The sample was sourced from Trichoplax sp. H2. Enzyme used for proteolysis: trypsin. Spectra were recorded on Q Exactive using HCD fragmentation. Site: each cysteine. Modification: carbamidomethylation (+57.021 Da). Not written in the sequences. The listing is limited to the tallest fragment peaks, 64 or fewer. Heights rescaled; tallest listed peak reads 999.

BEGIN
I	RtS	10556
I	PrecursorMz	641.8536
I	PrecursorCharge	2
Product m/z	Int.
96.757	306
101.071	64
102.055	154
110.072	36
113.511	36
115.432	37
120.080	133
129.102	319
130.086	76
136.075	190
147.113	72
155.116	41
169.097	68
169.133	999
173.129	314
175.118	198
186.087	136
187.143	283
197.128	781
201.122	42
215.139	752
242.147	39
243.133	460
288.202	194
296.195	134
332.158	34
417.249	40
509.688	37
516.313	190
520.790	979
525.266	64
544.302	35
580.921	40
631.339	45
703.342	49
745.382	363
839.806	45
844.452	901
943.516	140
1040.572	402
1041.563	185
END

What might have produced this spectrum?
IEPVVNDVEIR 99%

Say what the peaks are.
102.06 → immonium E
169.13 → internal PV-CO
175.12 → y1
197.13 → internal PV
215.14 → a2
243.13 → b2
288.20 → y2
296.20 → internal PVV
417.25 → y3
516.31 → y4
520.79 → y9²⁺
525.27 → internal PVVND
631.34 → y5
745.38 → y6
844.45 → y7
943.52 → y8
1040.57 → y9

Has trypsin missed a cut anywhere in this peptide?
None were missed.

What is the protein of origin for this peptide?
SD-repeat containing protein B domain-containing protein (TRIADDRAFT_56039, B3RTT4, Trichoplax adhaerens), residues 736 to 746.

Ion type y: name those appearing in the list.
y1, y2, y3, y4, y5, y6, y7, y8 and y9.